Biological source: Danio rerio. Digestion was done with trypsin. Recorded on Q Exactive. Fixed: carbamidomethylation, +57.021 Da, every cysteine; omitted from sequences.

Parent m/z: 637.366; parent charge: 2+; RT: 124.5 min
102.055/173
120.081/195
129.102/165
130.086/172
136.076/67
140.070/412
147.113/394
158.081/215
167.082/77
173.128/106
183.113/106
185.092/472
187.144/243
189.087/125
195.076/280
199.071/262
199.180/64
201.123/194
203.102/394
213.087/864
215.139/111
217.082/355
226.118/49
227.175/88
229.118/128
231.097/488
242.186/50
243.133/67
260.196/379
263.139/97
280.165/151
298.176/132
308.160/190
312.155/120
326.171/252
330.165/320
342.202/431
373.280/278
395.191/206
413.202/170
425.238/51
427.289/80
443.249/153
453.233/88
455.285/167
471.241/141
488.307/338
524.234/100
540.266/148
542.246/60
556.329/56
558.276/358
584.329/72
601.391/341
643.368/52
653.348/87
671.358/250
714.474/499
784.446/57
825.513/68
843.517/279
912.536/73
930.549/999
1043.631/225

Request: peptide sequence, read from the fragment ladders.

Since the precursor at m/z 637.366 has charge 2+, its neutral mass is 1272.717 Da.

Take water plus a proton (19.018) as the start and read the y series from the C-terminus:
y1 147.113: +128.095 = K
y2 260.196: +113.083 = L/I
y3 373.280: +113.084 = L/I
y4 488.307: +115.027 = D
y5 601.391: +113.084 = L/I
y6 714.474: +113.083 = L/I
y7 843.517: +129.043 = E
y8 930.549: +87.032 = S
y9 1043.631: +113.082 = L/I
Subtracting the last y ion from MH+: 230.09 = tentatively E + T, or M + V, order unknown

These steps get as far as [gap 230.09]LSELLDLLK, leaving the gaps open. Any L could be I.

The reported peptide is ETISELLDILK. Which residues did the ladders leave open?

- ET: calculated 230.090, observed 230.09
The whole peptide comes to 1272.718 Da, against 1272.717 measured.

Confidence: 99%
Peak assignments: a1 at 102.06, y1-H2O at 129.10, y1-NH3 at 130.09, y1 at 147.11, int. IS-CO at 173.13, int. IS-H2O at 183.11, int. TI-CO at 187.14, int. SE-CO at 189.09, int. SE-H2O at 199.07, int. LL-CO at 199.18, int. IS at 201.12, a2 at 203.10, b2-H2O at 213.09, int. TI at 215.14, int. SE at 217.08, int. LL at 227.18, int. LD at 229.12, b2 at 231.10, y2-H2O at 242.19, int. EL at 243.13, y2 at 260.20, int. ISE-H2O at 312.16, b3-H2O at 326.17, int. ISE at 330.17, int. LLD at 342.20, y3 at 373.28, b4-H2O at 413.20, int. ISEL at 443.25, int. LLDI at 455.29, int. ELLD at 471.24, y4 at 488.31, b5-H2O at 542.25, y5 at 601.39, y6 at 714.47, y7-H2O at 825.51, y7 at 843.52, y8-H2O at 912.54, y8 at 930.55, y9 at 1043.63